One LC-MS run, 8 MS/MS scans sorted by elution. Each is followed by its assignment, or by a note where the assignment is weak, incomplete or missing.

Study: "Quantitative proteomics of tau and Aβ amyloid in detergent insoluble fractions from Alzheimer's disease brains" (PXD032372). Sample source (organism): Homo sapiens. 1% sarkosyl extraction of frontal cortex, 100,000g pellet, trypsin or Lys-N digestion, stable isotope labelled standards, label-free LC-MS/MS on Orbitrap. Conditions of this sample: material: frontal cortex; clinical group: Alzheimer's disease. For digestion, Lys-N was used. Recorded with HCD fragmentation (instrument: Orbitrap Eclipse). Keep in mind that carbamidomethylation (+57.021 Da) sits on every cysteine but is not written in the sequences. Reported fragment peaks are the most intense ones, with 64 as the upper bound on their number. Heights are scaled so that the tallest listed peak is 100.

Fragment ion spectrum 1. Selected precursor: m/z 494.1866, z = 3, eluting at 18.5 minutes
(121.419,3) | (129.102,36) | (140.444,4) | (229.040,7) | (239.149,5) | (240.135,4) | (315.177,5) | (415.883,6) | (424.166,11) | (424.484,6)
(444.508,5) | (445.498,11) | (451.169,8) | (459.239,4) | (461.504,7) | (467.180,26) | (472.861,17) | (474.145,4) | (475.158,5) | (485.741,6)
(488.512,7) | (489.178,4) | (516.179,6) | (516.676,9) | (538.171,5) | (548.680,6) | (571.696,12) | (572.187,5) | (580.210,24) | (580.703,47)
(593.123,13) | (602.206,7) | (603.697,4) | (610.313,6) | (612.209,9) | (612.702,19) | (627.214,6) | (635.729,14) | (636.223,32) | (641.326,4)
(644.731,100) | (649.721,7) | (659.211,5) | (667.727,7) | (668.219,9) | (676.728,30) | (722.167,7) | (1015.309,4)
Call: none found

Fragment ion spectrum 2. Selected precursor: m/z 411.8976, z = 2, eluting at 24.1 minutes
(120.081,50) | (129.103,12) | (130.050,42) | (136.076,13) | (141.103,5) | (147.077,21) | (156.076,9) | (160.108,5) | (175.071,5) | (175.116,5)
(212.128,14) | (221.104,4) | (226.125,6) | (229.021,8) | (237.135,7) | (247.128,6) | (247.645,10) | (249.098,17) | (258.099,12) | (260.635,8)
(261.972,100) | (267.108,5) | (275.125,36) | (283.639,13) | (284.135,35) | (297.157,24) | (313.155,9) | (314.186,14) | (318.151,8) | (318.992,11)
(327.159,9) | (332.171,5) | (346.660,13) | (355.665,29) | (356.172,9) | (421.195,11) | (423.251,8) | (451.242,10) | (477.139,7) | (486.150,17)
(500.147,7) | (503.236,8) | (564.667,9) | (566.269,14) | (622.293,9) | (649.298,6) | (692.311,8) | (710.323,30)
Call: unknown

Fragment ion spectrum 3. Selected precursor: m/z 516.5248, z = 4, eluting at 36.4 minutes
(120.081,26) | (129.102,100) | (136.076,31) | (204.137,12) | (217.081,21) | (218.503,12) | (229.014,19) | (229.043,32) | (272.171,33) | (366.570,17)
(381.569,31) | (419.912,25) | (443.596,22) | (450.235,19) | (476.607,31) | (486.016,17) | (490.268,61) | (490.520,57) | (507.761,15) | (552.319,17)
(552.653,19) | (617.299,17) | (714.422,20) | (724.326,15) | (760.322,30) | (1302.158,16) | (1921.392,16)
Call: no peptide assigned

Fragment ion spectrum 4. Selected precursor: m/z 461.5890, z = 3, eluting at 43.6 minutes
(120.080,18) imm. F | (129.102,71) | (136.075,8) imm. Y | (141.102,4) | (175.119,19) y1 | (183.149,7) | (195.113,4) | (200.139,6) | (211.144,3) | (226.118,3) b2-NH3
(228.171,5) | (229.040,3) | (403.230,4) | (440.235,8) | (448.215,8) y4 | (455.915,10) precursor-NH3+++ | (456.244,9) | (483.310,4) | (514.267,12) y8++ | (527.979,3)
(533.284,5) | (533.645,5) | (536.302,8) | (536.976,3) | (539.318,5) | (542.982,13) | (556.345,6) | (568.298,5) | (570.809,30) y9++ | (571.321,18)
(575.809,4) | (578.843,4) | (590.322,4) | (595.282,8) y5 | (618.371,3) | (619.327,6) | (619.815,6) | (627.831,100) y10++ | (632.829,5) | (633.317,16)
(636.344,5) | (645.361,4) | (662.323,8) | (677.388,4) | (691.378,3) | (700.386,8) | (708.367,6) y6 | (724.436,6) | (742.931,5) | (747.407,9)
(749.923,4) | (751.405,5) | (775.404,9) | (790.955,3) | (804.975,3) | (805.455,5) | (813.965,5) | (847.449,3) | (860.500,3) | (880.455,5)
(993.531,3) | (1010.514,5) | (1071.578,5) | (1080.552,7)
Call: KNIYRLFSADR (confidence 99%)
Mass error: -1.1 ppm
Protein: 1-phosphatidylinositol 4,5-bisphosphate phosphodiesterase beta-1 (PLCB1, Q9NQ66)
Residues: 172-182
Order not fixed by the main ion series: Y4-R5, S8-D10
Looks chimeric with: KVKAEPAKIEAFRASLS, charge 4, m/z 462.02; its peaks: b2 228.171, b5 556.345, b7 724.436, y7 751.405, y8 880.455, y9 993.531

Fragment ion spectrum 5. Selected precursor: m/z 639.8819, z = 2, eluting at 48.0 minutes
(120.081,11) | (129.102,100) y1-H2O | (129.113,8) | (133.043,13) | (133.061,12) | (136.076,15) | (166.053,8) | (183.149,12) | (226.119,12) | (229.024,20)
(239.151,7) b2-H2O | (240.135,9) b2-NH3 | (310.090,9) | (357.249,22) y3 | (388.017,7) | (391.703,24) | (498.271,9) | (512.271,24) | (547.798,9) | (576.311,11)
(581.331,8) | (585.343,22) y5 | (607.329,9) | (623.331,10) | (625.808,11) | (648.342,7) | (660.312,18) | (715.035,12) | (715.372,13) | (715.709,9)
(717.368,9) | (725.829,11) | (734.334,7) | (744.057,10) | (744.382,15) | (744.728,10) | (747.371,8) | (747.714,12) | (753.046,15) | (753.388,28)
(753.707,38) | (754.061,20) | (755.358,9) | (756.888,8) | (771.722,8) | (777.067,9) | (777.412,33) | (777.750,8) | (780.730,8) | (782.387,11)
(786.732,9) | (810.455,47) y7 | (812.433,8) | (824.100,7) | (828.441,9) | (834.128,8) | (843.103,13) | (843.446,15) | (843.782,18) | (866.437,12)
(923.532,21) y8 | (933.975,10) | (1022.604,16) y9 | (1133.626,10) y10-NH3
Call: KQVLPQPMPIK (confidence 98%)
Mass error: -2.9 ppm
Protein: Rabphilin-3A (RPH3A, Q9Y2J0)
Residues: 163-173
Order not fixed by the main ion series: K1-Q2, P5-Q6, P7-M8, P9-K11

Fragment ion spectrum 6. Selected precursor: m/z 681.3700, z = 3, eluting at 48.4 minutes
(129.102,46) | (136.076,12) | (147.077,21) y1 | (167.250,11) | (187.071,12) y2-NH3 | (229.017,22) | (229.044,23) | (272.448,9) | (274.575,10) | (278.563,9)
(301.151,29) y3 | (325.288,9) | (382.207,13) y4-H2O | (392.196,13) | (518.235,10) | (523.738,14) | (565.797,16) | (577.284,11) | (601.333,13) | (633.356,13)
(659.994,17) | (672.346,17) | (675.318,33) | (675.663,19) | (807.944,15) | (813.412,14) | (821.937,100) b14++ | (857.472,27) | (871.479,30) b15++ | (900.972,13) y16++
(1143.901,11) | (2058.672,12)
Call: KLFVSRHSARFSPEVPGQ (confidence 60%)

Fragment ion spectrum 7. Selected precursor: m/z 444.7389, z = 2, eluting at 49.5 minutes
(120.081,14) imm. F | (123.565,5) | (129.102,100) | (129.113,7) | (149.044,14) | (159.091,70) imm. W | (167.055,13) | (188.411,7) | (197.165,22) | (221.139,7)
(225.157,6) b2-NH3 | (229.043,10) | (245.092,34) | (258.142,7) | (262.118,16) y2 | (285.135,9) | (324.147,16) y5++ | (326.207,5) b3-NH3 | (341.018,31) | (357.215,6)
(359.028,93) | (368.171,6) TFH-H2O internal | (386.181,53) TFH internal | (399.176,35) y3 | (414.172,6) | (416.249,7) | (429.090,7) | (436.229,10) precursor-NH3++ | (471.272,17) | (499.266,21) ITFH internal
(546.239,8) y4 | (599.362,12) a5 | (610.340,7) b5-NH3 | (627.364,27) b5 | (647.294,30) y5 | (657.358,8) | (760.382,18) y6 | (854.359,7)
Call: KITFHWG (confidence 98%)
Mass error: -2.4 ppm
Protein: Receptor-type tyrosine-protein phosphatase zeta (PTPRZ1, P23471)
Residues: 125-131
Order not fixed by the main ion series: W6-G7

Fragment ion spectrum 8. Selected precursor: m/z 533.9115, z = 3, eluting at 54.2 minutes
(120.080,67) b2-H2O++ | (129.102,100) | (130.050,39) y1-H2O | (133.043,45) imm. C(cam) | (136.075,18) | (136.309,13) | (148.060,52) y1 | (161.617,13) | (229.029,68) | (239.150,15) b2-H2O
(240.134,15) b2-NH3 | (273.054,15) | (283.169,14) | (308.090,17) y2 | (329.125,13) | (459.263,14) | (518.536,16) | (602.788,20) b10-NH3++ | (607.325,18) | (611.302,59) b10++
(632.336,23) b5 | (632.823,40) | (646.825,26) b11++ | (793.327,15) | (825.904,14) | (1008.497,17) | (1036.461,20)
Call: KQFLDFGRDNACE (confidence 90%)
Mass error: -1.3 ppm
Protein: [Pyruvate dehydrogenase (acetyl-transferring)] kinase isozyme 3, mitochondrial (PDK3, Q15120)
Residues: 30-42
Order not fixed by the main ion series: K1-D5, F6-N10